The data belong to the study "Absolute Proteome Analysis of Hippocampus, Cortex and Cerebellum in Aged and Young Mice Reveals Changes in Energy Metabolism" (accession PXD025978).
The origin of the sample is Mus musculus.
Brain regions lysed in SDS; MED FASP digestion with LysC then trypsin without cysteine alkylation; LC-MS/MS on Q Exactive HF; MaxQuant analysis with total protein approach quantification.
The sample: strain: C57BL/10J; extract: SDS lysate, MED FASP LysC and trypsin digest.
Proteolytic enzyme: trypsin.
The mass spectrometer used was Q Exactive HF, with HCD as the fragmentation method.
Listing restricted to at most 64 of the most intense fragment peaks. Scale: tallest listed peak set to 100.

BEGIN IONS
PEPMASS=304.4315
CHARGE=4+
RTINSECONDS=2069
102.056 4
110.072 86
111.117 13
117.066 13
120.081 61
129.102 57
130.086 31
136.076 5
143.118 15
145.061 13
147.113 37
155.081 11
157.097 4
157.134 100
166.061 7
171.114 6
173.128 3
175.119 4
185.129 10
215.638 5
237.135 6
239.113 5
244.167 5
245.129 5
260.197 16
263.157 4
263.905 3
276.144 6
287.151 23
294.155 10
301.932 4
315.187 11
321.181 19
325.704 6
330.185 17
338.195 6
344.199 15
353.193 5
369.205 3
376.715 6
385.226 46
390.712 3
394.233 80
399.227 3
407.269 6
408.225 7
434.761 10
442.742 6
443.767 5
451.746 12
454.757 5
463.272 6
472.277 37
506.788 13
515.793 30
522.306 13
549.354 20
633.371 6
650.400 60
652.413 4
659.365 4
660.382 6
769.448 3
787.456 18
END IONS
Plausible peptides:
1) AISGVHTVRFK [secure]
Formula: C55H91N17O14
Calculated monoisotopic mass: 1213.6931 Da
Precursor error: +3.1 ppm
Bond coverage: 7 of 10
Observed mass: 1213.697 Da
Assignments: 110.072 (imm(H)), 117.066 (int. SG-CO), 120.081 (imm(F)), 129.102 (y1-H2O), 130.086 (y1-NH3), 145.061 (int. SG), 147.113 (y1), 157.097 (int. GV), 157.134 (a2), 185.129 (b2), 237.135 (int. VH), 239.113 (int. HT), 244.167 (a3), 263.157 (y6+++), 294.155 (int. GVH), 315.187 (y8+++), 325.704 (y5++), 344.199 (y9+++), 385.226 (y6-H2O++), 394.233 (y6++), 434.761 (y7-H2O++), 443.767 (y7++), 463.272 (y8-H2O++), 472.277 (y8++), 506.788 (y9-H2O++), 515.793 (y9++), 549.354 (y4), 633.371 (y5-NH3), 650.400 (y5), 769.448 (y6-H2O), 787.456 (y6)